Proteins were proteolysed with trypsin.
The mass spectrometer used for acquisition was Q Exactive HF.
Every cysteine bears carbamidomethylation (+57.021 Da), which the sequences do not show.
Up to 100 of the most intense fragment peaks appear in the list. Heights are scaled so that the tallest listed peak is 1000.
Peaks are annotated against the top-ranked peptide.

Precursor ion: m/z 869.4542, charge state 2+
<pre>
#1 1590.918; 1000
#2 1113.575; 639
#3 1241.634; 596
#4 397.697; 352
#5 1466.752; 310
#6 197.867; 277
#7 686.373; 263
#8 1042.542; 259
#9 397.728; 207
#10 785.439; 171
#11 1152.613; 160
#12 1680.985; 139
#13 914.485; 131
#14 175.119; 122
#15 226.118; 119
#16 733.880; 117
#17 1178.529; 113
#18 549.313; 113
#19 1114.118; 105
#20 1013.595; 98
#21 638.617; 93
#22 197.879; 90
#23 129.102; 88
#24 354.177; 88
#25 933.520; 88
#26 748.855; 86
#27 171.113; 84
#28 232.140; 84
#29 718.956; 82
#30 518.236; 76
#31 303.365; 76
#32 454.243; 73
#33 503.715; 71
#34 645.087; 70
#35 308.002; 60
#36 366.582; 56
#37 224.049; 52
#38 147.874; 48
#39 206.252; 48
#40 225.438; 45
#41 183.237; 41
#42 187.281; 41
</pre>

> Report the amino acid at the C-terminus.
Arginine [R].

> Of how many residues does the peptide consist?
Residue count: 15.

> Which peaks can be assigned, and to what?
m/z 175.119: y1
m/z 549.313: y4
m/z 686.373: y5
m/z 785.439: y6
m/z 914.485: y7
m/z 1042.542: y8
m/z 1113.575: y9
m/z 1241.634: y10
m/z 1466.752: y12
m/z 733.880: y12++
m/z 171.113: b2
m/z 226.118: internal PQ
m/z 354.177: internal PQQ

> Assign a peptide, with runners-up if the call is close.
VATPQQAQEVHNFLR
ID confidence: 0.99

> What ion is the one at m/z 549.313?
m/z 549.313, ion y4, the last 4 residues (NFLR), charge 1+.

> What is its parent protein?
Triosephosphate isomerase (TPI, P48501), residues 179 to 193; number of other genes with the same peptide: 1.